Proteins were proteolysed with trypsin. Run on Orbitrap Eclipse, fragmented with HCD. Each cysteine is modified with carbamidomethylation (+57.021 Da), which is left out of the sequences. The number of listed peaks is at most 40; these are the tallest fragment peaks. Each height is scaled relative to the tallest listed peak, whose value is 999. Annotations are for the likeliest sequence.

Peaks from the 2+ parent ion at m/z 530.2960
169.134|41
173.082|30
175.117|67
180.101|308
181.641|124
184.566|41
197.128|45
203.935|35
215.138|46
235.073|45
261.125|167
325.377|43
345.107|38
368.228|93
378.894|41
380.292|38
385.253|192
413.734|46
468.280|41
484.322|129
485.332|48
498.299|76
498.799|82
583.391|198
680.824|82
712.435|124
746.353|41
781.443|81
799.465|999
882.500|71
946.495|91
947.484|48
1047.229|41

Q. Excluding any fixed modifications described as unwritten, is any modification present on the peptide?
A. Yes, it is modified: oxidation on M2.

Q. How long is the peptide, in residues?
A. Residues: 9.

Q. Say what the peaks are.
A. [(175.117, "y1"), (385.253, "y3"), (484.322, "y4"), (583.391, "y5"), (712.435, "y6"), (799.465, "y7"), (946.495, "y8"), (261.125, "b2"), (368.228, "y3-NH3"), (781.443, "y7-H2O"), (882.500, "y8-CH4SO"), (197.128, "b2-CH4SO"), (498.299, "precursor-CH4SO++"), (235.073, "int(M[Oxidation]S)"), (498.799, "precursor-CH4SO++ iso1")]

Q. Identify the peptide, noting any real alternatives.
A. IM[Oxidation]SEVVPLR
Certainty: 99%
Not ruled out: nothing close

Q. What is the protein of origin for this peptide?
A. Probable ATP-dependent permease (ADP1, P25371), residues 874 to 882.

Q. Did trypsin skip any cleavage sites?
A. There are none.

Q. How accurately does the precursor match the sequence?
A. Using the theoretical m/z of 530.2970, one obtains an error of -1.9 ppm.